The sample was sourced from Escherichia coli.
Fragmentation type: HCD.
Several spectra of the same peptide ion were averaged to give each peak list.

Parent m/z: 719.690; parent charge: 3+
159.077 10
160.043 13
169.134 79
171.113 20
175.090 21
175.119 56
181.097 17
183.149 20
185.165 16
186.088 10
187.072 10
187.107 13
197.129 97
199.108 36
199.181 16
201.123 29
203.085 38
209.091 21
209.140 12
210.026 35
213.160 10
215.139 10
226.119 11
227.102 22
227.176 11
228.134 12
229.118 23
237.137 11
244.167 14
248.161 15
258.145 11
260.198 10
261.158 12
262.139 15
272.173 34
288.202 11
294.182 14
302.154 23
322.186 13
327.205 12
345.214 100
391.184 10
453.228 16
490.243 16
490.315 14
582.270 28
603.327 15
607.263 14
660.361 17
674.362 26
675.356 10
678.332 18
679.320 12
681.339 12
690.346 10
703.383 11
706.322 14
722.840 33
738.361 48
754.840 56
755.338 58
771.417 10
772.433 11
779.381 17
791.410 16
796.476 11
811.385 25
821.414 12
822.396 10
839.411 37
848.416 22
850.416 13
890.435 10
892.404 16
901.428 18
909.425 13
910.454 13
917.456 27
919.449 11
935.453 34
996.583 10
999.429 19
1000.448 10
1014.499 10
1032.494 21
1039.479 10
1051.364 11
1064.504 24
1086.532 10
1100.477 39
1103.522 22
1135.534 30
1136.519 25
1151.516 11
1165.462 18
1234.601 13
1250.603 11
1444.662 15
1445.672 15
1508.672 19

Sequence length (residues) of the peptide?
It contains 19 residues.

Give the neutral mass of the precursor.
Take the m/z, subtract 1.00728, multiply what remains by 3, and you get 2156.048 Da.

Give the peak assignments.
{"a2": 199.11, "b2-H2O": 209.09, "b2": 227.10, "y2": 248.16, "y3-H2O": 327.21, "y3": 345.21, "y7": 703.38, "y12++": 706.32, "y13-CH4SO++": 722.84, "y13++": 754.84, "y13++ isotope": 755.34, "y14-CH4SO++": 779.38, "y14++": 811.39, "y8": 850.42, "y18++": 1014.50, "y10-CH4SO": 1086.53, "y13-CH4SO": 1444.66, "y13-CH4SO isotope": 1445.67, "y13": 1508.67}

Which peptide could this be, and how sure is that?
EPIPVIPTC[Carbamidomethyl]HYM[Oxidation]MGGIPTK
Probability correct: 0.95

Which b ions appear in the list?
b2.

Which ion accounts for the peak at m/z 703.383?
At m/z 703.383 the ion is y7, which denotes the last 7 residues (MGGIPTK), charge 1+.